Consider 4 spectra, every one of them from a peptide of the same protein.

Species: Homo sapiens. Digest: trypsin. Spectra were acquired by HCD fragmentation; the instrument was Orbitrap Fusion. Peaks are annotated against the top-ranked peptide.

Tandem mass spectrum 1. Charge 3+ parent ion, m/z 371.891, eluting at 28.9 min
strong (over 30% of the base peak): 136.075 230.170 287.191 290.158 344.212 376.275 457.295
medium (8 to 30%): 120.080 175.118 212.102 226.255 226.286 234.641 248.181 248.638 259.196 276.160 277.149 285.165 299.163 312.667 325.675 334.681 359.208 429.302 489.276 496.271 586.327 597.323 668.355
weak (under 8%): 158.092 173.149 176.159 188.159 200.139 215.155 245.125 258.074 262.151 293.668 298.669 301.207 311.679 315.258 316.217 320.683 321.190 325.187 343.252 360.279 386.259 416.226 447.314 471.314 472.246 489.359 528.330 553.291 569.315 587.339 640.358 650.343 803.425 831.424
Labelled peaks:
- y1, 175.118
- y2, 262.151
- y4, 489.276
- y5, 586.327
- y5 2+, 293.668
- b1, 344.212
- b2, 457.295
- b3, 528.330
- y1-NH3, 158.092
- y2-NH3, 245.125
- y4-NH3, 472.246
- a1, 316.217
- a2, 429.302
- internal PNI, 325.187
- whole tag, 230.170
Proposed peptide: (+229.16)-NIAPNISR
Confidence: 0.98

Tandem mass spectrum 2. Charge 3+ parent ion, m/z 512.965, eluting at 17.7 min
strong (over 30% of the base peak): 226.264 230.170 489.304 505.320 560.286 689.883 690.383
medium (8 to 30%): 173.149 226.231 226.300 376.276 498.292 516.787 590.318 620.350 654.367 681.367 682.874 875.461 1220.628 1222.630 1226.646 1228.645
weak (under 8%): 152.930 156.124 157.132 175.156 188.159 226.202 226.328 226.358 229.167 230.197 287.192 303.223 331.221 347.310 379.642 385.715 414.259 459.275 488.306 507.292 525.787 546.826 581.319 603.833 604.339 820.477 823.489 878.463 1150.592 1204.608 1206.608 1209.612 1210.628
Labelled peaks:
- y1, 376.276
- y2, 505.320
- y3, 620.350
- y4 2+, 489.304
- y5 2+, 546.826
- y6 2+, 603.833
- b1, 331.221
- b3, 560.286
- b4 2+, 459.275
- b5 2+, 516.787
- b6 2+, 581.319
- a1, 303.223
- precursor-NH3 3+, 507.292
- whole tag, 230.170
- y6 2+ 13C, 604.339
Proposed peptide: (+229.16)-TNDK(+229.16)DEK(+229.16)
Confidence: 0.99

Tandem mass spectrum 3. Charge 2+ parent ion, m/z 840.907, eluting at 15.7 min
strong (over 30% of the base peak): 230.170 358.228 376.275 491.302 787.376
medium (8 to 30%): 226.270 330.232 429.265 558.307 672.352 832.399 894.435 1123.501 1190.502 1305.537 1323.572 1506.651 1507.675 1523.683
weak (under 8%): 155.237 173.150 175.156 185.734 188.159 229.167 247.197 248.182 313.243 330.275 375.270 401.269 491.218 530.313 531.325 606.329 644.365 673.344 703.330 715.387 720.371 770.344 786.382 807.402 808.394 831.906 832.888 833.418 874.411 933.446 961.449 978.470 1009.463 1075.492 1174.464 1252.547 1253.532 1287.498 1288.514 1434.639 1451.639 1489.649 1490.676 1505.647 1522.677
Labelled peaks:
- y1, 376.275
- y2, 491.302
- y3, 606.329
- y4, 720.371
- y5, 807.402
- y6, 894.435
- y7, 1009.463
- y8, 1123.501
- y9, 1252.547
- b1, 358.228
- b2, 429.265
- b3, 558.307
- b4, 672.352
- b5, 787.376
- b6, 874.411
- b7, 961.449
- b8, 1075.492
- b9, 1190.502
- b10, 1305.537
- b5-NH3, 770.344
- b10-NH3, 1288.514
- a1, 330.232
- a2, 401.269
- a3, 530.313
- a7, 933.446
- precursor-H2O 2+, 831.906
- precursor-NH3 2+, 832.399
- whole tag, 230.170
Proposed peptide: (+229.16)-QAENDSSNDDK(+229.16)
Confidence: 0.99

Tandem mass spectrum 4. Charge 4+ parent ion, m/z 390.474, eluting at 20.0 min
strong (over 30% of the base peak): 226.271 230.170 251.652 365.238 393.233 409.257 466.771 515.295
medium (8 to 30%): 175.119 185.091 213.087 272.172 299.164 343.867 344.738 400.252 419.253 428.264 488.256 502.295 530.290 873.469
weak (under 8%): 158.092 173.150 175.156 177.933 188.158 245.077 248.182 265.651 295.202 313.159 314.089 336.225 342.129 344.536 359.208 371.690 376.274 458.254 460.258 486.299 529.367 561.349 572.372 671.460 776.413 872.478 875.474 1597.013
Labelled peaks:
- y1, 175.119
- y3 2+, 295.202
- y4 2+, 344.738
- y5 2+, 409.257
- y6 2+, 466.771
- y7 2+, 515.295
- y7 3+, 343.867
- b1, 393.233
- b2, 530.290
- b2 2+, 265.651
- b4 2+, 371.690
- y1-NH3, 158.092
- y3-NH3, 572.372
- y4-NH3 2+, 336.225
- y5-H2O 2+, 400.252
- y6-NH3 2+, 458.254
- a1, 365.238
- a2, 502.295
- internal PD-CO, 185.091
- internal PD, 213.087
- internal DE, 245.077
- internal PDE, 342.129
- whole tag, 230.170
Proposed peptide: (+229.16)-YHPDEVGK(+229.16)R
Confidence: 0.99

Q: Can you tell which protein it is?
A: Serrate RNA effector molecule homolog (SRRT, Q9BXP5).

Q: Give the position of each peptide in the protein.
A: YHPDEVGKR (201-209), TNDKDEK (302-308), QAENDSSNDDK (314-324), NIAPNISR (427-434).

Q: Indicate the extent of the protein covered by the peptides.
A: Coverage 4% (35/876 residues).